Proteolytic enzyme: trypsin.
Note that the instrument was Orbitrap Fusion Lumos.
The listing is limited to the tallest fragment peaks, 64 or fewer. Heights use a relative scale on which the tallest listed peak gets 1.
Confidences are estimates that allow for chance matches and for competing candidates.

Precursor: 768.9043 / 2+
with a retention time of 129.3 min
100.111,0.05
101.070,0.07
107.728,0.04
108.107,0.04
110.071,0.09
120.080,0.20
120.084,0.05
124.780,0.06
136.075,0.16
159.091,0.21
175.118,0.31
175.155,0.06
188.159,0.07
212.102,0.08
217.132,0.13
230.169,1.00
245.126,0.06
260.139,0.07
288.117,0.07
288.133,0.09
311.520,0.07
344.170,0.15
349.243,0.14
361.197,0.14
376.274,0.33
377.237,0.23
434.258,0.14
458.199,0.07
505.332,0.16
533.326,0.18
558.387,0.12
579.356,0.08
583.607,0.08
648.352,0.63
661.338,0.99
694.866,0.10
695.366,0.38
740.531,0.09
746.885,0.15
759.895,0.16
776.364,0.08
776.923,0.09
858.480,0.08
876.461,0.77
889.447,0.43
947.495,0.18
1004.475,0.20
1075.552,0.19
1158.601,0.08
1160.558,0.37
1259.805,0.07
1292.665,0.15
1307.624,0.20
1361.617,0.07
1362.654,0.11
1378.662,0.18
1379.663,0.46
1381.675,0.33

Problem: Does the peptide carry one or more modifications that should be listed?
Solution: Affirmative: a TMT 6/10/11-plex tag on the N-terminus.

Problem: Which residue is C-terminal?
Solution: That is arginine (R).

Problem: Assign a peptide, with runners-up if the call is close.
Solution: {"[TMT6plex]-FGVDLDAQTWR": 0.99}

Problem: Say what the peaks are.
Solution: 175.118 y1; 361.197 y2; 661.338 y5; 776.364 y6; 889.447 y7; 1004.475 y8; 1160.558 y10; 377.237 b1; 434.258 b2; 533.326 b3; 648.352 b4; 876.461 b6; 947.495 b7; 1075.552 b8; 344.170 y2-NH3; 1158.601 b9-H2O; 349.243 a1; 505.332 a3; 759.895 precursor-H2O^2; 260.139 int. TW-CO; 288.133 int. TW; 101.070 imm. Q; 120.080 imm. F; 159.091 imm. W; 230.169 whole tag

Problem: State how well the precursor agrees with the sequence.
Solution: By calculation the m/z is 768.9040, which means an error of +0.3 ppm.

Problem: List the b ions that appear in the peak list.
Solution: b1, b2, b3, b4, b6, b7 and b8.